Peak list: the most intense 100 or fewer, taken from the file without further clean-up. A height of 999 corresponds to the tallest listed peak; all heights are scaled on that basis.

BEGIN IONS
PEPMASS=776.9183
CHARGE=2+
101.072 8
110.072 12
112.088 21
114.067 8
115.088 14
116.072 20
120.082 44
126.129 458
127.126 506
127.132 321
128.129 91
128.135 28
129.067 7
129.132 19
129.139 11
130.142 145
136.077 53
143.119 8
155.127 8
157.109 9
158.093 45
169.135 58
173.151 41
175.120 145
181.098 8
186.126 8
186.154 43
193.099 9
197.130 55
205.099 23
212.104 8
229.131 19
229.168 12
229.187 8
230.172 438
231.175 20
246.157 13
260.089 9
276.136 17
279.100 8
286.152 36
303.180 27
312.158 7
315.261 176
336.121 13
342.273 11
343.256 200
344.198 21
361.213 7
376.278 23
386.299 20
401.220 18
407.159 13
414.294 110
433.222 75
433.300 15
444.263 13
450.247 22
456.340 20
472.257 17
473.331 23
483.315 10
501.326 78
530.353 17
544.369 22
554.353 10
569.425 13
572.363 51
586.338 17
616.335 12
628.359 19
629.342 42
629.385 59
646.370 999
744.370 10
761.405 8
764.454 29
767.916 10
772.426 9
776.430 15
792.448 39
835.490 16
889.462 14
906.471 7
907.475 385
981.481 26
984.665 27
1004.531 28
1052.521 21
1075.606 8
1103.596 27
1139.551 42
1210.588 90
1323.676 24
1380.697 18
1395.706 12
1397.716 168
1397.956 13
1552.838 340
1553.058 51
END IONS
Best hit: [TMT6plex]-IASAGYDPVFGAR (prob. 99%)
Modifications: a TMT 6/10/11-plex tag on the N-terminus
Calculated mass: 1551.8248 Da
Error: -1.8 ppm
Backbone bonds with an ion: 12 of 12
From protein: Chaperone protein ClpB (clpB1, Q0K9H5)
Stretches of unproven order: none
Identified fragments: 175.120 [y(1)]; 246.157 [y(2)]; 303.180 [y(3)]; 450.247 [y(4)]; 646.370 [y(6)]; 981.481 [y(9)]; 1052.521 [y(10)]; 1139.551 [y(11)]; 1210.588 [y(12)]; 343.256 [b(1)]; 414.294 [b(2)]; 501.326 [b(3)]; 572.363 [b(4)]; 629.385 [b(5)]; 792.448 [b(6)]; 907.475 [b(7)]; 1004.531 [b(8)]; 1103.596 [b(9)]; 157.109 [y(1)-H2O]; 158.093 [y(1)-NH3]; 229.131 [y(2)-NH3]; 286.152 [y(3)-NH3]; 433.222 [y(4)-NH3]; 629.342 [y(6)-NH3]; 744.370 [y(7)-NH3]; 483.315 [b(3)-H2O]; 554.353 [b(4)-H2O]; 889.462 [b(7)-H2O]; 315.261 [a(1)]; 386.299 [a(2)]; 473.331 [a(3)]; 544.369 [a(4)]; 764.454 [a(6)]; 1075.606 [a(9)]; 767.916 [precursor-H2O++]; 1552.838 [precursor]; 101.072 [int. AG-CO]; 129.067 [int. AG]; 169.135 [int. PV-CO]; 197.130 [int. PV]; 205.099 [int. FG]; 276.136 [int. FGA]; 279.100 [int. YD]; 312.158 [int. DPV]; 336.121 [int. GYD]; 344.198 [int. PVF]; 401.220 [int. PVFG]; 407.159 [int. AGYD]; 472.257 [int. PVFGA]; 112.088 [immonium R-NH3]; 120.082 [immonium F]; 136.077 [immonium Y]; 230.172 [cleaved tag]; 126.129 [tag reporter]; 127.126 [tag reporter]; 127.132 [tag reporter]; 128.129 [tag reporter]; 128.135 [tag reporter]; 129.132 [tag reporter]; 129.139 [tag reporter]; 130.142 [tag reporter]; 231.175 [cleaved tag M+1]

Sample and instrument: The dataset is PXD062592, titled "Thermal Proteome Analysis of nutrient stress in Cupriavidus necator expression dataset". Species: Cupriavidus necator H16. Sample conditions: strain: H16; material: cells. For digestion, trypsin was used. Spectra were acquired on Q Exactive. Where isotope peaks gave a fragment's charge, it was converted to its singly charged m/z.